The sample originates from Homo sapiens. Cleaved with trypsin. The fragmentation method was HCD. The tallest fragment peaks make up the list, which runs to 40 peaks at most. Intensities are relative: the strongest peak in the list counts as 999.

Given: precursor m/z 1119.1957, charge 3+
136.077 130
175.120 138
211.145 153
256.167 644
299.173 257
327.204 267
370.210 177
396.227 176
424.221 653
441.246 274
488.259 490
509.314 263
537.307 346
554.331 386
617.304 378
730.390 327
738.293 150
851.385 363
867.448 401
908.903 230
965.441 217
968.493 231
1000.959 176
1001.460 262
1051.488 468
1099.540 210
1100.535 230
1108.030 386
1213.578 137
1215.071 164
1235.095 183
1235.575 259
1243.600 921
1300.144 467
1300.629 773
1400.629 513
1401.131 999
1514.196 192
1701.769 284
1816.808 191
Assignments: 175.120 is y1, 488.259 is y4, 617.304 is y5, 730.390 is y6, 867.448 is y7, 968.493 is y8, 1099.540 is y9, 1213.578 is y10, 1300.629 is y11, 1701.769 is y15, 851.385 is y15++, 1816.808 is y16, 908.903 is y16++, 965.441 is y17++, 1000.959 is y18++, 1051.488 is y19++, 1108.030 is y20++, 1215.071 is y22++, 1243.600 is y23++, 1300.144 is y24++, 299.173 is b3, 370.210 is b4, 256.167 is ALA internal, 1001.460 is y18++ isotope, 1100.535 is y9 isotope
What it could be:
- (carb)-AALANLC(cam)IGDVITAIDGENTSNMTHLEAQNR (confidence 0.90)
Modified residues: carbamylation on the N-terminus and carbamidomethylation on C7; Calculated mass: 3354.5933 Da; Error: -8.3 ppm; Matched intensity: 63%; Bond coverage: 20 of 30; Protein match: PDZ and LIM domain protein 1 (PDLIM1, O00151); Residues: 39-69; Protein's organism: Homo sapiens; Measured neutral mass: 3354.565 Da; Residues the ladder does not order: A1-L3, N5-C7, D10-V11, G17-T20, A28-N30